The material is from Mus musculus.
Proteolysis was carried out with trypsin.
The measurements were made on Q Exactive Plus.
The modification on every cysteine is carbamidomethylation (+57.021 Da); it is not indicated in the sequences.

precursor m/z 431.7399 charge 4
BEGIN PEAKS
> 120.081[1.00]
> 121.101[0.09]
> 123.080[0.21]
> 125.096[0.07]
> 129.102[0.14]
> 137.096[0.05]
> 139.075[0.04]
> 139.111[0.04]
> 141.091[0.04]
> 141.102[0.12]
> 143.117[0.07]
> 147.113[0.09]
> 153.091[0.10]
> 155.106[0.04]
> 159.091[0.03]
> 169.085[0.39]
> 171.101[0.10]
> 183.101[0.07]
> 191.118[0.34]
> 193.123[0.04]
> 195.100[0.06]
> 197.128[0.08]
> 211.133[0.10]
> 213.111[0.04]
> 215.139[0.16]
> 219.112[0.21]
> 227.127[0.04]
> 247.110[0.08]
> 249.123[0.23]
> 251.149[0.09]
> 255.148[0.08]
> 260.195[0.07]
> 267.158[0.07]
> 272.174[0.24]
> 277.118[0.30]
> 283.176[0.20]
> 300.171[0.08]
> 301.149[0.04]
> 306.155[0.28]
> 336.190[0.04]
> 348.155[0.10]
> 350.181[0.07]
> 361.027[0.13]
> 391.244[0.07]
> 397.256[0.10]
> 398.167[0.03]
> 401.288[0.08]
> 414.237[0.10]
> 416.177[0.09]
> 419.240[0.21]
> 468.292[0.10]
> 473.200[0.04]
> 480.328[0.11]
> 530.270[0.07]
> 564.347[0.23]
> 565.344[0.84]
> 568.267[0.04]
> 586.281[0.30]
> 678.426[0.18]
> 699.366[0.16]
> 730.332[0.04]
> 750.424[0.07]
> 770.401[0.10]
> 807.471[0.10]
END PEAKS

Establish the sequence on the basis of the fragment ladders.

The precursor is at m/z 431.7399, its charge is 4+, and its neutral mass is 1722.930 Da.

Here is the y series, read from the C-terminus and starting from water plus a proton (19.018):
y1 147.113: +128.095 = K
y2 260.195: +113.082 = L/I
y3 397.256: +137.061 = H
y4 468.292: +71.036 = A
y5 565.344: +97.052 = P
y6 678.426: +113.082 = L/I
y7 807.471: +129.045 = E
Difference between MH+ and the last y ion: 916.47 = an unassigned stretch

b-ion series, N-terminus onward, starting at 1.007 (a proton):
b? 301.149: +300.142 = a gap that fits H + Y, or N + W (order open)
b? 416.177: +115.028 = D
b? 586.281: +170.104 = a gap that fits A + V, or G + L/I (order open)
b? 699.366: +113.085 = L/I
b? 770.401: +71.035 = A

Between the cleavages of b 770.401 and y 807.471, by the precursor mass: 147.07 = F

These steps get as far as [300.142 Da]D[170.104 Da]LAFELPAHLK, leaving the gaps open. L is written for L/I.

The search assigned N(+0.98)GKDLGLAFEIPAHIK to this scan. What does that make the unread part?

N(+0.98)GK accounts for the 300.142 gap (calc. 300.143).
LG accounts for the 170.104 gap (calc. 170.106).
The peptide's calculated mass is 1722.930 Da.

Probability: 0.98
Matched peaks: immonium F 120.081 | y1-18 129.102 | y1 147.113 | y2 260.195 | y5(2+) 283.176 | b3 301.149 | int. PAH 306.155 | int. AFE 348.155 | y3 397.256 | b4-18 398.167 | int. GKDL 414.237 | b4 416.177 | int. IPAH 419.240 | y4 468.292 | y5 565.344 | b6-18 568.267 | b6 586.281 | y6 678.426 | b7 699.366 | b8 770.401 | y7 807.471